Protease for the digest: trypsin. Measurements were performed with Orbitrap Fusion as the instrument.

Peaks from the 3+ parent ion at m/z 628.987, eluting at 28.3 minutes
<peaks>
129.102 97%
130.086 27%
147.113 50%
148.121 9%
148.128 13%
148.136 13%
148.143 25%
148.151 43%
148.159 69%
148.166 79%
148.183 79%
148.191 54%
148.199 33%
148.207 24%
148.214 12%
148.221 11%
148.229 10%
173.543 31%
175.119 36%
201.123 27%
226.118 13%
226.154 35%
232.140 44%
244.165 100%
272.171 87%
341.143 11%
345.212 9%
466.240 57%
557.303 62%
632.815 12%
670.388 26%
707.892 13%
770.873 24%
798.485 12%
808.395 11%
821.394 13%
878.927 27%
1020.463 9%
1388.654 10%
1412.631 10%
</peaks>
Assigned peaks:
147.113  y1 +K
244.165  y2 +P
345.212  y3 +T
878.927  y15 2+
226.154  b2 +KP
632.815  b11 2+
770.873  b13 2+ +FE
821.394  b14 2+ +T
129.102  y1-H2O
130.086  y1-NH3
226.118  b4-H2O 2+
341.143  int. PQD
Peptide: KPQDNLRPEGEFETPK, probability 90%
PTMs: none | Elemental formula: C82H129N23O28 | Monoisotopic mass: 1883.9377 Da | Explained intensity: 31% | Bond coverage: 6 of 15 | Neutral mass: 1883.939 Da